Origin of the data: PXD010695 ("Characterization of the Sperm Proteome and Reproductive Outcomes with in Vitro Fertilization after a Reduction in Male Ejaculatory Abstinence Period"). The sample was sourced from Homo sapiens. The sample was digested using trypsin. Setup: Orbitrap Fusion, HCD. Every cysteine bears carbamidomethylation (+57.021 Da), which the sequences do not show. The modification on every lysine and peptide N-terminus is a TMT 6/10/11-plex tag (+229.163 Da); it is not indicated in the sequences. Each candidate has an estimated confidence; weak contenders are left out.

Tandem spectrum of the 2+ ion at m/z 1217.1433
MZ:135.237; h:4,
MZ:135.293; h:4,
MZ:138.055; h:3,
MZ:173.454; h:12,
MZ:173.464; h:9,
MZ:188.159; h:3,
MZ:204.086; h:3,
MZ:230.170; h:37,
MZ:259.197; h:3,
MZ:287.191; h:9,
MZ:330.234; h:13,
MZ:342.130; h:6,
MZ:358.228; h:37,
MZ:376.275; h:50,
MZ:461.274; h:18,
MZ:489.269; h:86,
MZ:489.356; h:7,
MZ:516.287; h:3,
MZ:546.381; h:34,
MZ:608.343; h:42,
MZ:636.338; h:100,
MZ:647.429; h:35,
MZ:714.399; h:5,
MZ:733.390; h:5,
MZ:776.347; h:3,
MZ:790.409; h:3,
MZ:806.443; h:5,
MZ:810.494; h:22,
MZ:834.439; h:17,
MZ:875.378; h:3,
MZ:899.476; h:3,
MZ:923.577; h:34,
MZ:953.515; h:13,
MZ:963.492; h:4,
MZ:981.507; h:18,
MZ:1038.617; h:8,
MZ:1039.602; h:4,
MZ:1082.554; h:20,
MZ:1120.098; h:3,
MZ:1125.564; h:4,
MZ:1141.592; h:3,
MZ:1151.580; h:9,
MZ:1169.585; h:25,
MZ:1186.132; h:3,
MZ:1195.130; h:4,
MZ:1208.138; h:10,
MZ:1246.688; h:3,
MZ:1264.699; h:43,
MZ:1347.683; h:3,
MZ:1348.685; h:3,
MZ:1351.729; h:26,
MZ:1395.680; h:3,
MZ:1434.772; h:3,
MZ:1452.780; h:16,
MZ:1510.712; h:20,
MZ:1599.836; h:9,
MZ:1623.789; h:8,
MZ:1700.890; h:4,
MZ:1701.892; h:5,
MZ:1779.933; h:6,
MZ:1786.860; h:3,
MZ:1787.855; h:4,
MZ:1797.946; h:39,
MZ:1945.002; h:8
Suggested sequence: GAMFPTFTSPEDLYTGIK
P(correct): 99%
Mods: only the fixed ones | Molecular formula: C107[13C]8H175N21[15N]2O32S | Calculated monoisotopic mass: 2432.2703 Da | Precursor error: +0.7 ppm | Matched intensity: 91% | Backbone bonds with an ion: 16 of 17 | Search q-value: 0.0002 | Neutral mass: 2432.272 Da | Stretches of unproven order: P10-E11
Ion assignments:
376.275,y1+ +K
489.356,y2+ +I
546.381,y3+ +G
647.429,y4+ +T
810.494,y5+ +Y
923.577,y6+ +L
1264.699,y9+ +PED
1351.729,y10+ +S
1452.780,y11+ +T
1599.836,y12+ +F
1700.890,y13+ +T
1797.946,y14+ +P
899.476,y14++
1945.002,y15+ +F
287.191,b1+ +G
358.228,b2+ +A
489.269,b3+ +M
636.338,b4+ +F
733.390,b5+ +P
834.439,b6+ +T
981.507,b7+ +F
1082.554,b8+ +T
1169.585,b9+ +S
1395.680,b11+ +PE
1510.712,b12+ +D
1623.789,b13+ +L
1786.860,b14+ +Y
1246.688,y9-H2O+
1434.772,y11-H2O+
1779.933,y14-H2O+
963.492,b7-H2O+
1151.580,b9-H2O+
259.197,a1+
330.234,a2+
461.274,a3+
608.343,a4+
806.443,a6+
953.515,a7+
1141.592,a9+
1208.138,precursor-H2O++
342.130,int(PED)
230.170,intact tag
1701.892,y13+ M+1
1787.855,b14+ M+1